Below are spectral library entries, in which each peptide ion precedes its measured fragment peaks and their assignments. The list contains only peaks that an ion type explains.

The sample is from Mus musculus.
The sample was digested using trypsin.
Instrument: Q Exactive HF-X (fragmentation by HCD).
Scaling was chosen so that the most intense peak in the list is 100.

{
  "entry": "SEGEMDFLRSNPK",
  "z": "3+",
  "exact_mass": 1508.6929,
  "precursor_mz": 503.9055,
  "ms2": {"104.0530": [14, "imm M"], "120.0809": [34, "imm F"], "129.1023": [49, "y(1)-H2O"], "130.0862": [15, "y(1)-NH3"], "147.1127": [26, "y(1)"], "189.0867": [100, "a(2)"], "217.0815": [34, "b(2)"], "244.1650": [39, "y(2)"], "431.2491": [26, "y(7)²⁺"], "488.7654": [15, "y(8)²⁺"], "554.2836": [43, "y(9)²⁺"], "618.8038": [14, "y(10)²⁺"], "647.3158": [98, "y(11)²⁺"], "861.4936": [12, "y(7)"], "976.5229": [16, "y(8)"]}
}
Estimated confidence: 99%